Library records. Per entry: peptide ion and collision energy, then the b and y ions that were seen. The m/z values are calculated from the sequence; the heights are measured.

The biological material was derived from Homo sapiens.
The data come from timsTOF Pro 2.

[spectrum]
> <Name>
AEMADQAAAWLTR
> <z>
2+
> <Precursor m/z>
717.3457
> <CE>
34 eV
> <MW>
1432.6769
1) 201.087  34 = b2
2) 276.167  41 = y2
3) 332.127  22 = b3
4) 389.251  42 = y3
5) 403.165  31 = b4
6) 518.192  40 = b5
7) 575.330  70 = y4
8) 646.250  50 = b6
9) 646.367  49 = y5
10) 717.287  8 = b7
11) 717.404  100 = y6
12) 788.324  34 = b8
13) 788.441  77 = y7
14) 859.361  10 = b9
15) 916.500  42 = y8
16) 1031.527  70 = y9
17) 1045.441  18 = b10
18) 1102.564  31 = y10
19) 1158.525  15 = b11
20) 1233.604  8 = y11
21) 1259.573  3 = b12

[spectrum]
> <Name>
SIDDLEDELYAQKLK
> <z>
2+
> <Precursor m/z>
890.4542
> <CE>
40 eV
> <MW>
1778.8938
1) 260.197  85 = y2
2) 316.150  100 = b3
3) 388.292  97 = y3
4) 431.177  62 = b4
5) 516.350  97 = y4
6) 544.261  90 = b5
7) 587.388  81 = y5
8) 673.304  81 = b6
9) 750.451  51 = y6
10) 788.331  26 = b7
11) 863.535  78 = y7
12) 917.373  45 = b8
13) 992.578  52 = y8
14) 1030.458  78 = b9
15) 1107.604  70 = y9
16) 1193.521  45 = b10
17) 1236.647  94 = y10
18) 1349.731  26 = y11

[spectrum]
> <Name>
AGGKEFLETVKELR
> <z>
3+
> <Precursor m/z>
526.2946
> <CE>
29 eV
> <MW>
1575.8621
1) 273.174  43 = y4(2+)
2) 288.203  44 = y2
3) 314.182  26 = b4
4) 373.232  43 = y6(2+)
5) 417.246  32 = y3
6) 437.753  37 = y7(2+)
7) 443.225  28 = b5
8) 467.237  38 = b9(2+)
9) 494.295  39 = y8(2+)
10) 516.772  59 = b10(2+)
11) 545.341  74 = y4
12) 567.830  48 = y9(2+)
13) 590.293  40 = b6
14) 632.351  85 = y10(2+)
15) 644.409  100 = y5
16) 645.340  36 = b12(2+)
17) 696.398  39 = y11(2+)
18) 701.882  45 = b13(2+)
19) 703.377  28 = b7
20) 724.909  92 = y12(2+)
21) 745.457  83 = y6
22) 753.420  34 = y13(2+)
23) 832.420  39 = b8
24) 874.499  28 = y7
25) 933.468  22 = b9
26) 987.583  11 = y8
27) 1032.536  17 = b10
28) 1134.652  26 = y9

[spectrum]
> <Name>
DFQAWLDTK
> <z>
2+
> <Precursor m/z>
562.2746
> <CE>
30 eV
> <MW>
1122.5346
1) 248.160  42 = y2
2) 263.103  18 = b2
3) 363.187  49 = y3
4) 391.161  65 = b3
5) 462.198  37 = b4
6) 476.271  30 = y4
7) 648.278  15 = b5
8) 662.351  100 = y5
9) 733.388  99 = y6
10) 761.362  44 = b6
11) 861.446  31 = y7
12) 876.389  7 = b7

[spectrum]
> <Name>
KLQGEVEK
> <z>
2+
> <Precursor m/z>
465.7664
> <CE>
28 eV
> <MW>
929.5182
1) 242.186  15 = b2
2) 276.155  10 = y2
3) 370.245  8 = b3
4) 375.224  13 = y3
5) 504.266  12 = y4
6) 556.309  25 = b5
7) 561.288  43 = y5
8) 655.377  34 = b6
9) 689.346  45 = y6
10) 784.420  19 = b7
11) 802.430  100 = y7

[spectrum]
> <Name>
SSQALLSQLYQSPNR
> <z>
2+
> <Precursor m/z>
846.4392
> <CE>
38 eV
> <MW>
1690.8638
1) 303.130  20 = b3
2) 374.167  64 = b4
3) 386.215  40 = y3
4) 473.247  100 = y4
5) 487.251  89 = b5
6) 600.335  53 = b6
7) 601.305  77 = y5
8) 687.367  40 = b7
9) 764.369  50 = y6
10) 815.426  48 = b8
11) 877.453  46 = y7
12) 928.510  37 = b9
13) 1005.511  35 = y8
14) 1091.573  28 = b10
15) 1092.543  91 = y9
16) 1205.627  42 = y10
17) 1219.632  19 = b11
18) 1306.664  8 = b12
19) 1318.711  9 = y11
20) 1389.749  26 = y12

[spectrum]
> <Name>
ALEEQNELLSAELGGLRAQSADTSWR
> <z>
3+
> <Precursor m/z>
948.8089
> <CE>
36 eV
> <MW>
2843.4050
1) 314.171  31 = b3
2) 443.214  30 = b4
3) 549.278  21 = y4
4) 571.272  27 = b5
5) 589.289  46 = y10(2+)
6) 674.342  33 = y12(2+)
7) 685.315  42 = b6
8) 702.853  83 = y13(2+)
9) 735.342  18 = y6
10) 759.395  56 = y14(2+)
11) 814.358  44 = b7
12) 822.374  20 = y7
13) 823.916  40 = y15(2+)
14) 859.434  37 = y16(2+)
15) 902.950  43 = y17(2+)
16) 912.479  30 = b17(2+)
17) 927.442  22 = b8
18) 950.433  55 = y8
19) 959.492  26 = y18(2+)
20) 1012.026  47 = b19(2+)
21) 1016.035  35 = y19(2+)
22) 1021.470  38 = y9
23) 1040.526  16 = b9
24) 1080.556  28 = y20(2+)
25) 1127.558  24 = b10
26) 1137.577  39 = y21(2+)
27) 1148.574  32 = b22(2+)
28) 1201.607  50 = y22(2+)
29) 1242.614  26 = b24(2+)
30) 1266.128  100 = y23(2+)
31) 1330.649  22 = y24(2+)

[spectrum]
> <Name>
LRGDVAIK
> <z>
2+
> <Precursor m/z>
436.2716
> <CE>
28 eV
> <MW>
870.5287
1) 260.197  21 = y2
2) 270.192  18 = b2
3) 430.302  24 = y4
4) 442.241  22 = b4
5) 541.309  47 = b5
6) 545.329  18 = y5
7) 602.351  14 = y6
8) 612.346  100 = b6
9) 725.430  41 = b7

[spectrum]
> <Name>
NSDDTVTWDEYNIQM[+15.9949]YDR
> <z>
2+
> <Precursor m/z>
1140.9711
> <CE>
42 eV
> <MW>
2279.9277
1) 453.209  89 = y3
2) 632.252  93 = b6
3) 728.303  100 = y5
4) 841.387  54 = y6
5) 919.379  50 = b8
6) 955.430  43 = y7
7) 1247.536  88 = y9
8) 1362.563  59 = y10
9) 1548.642  46 = y11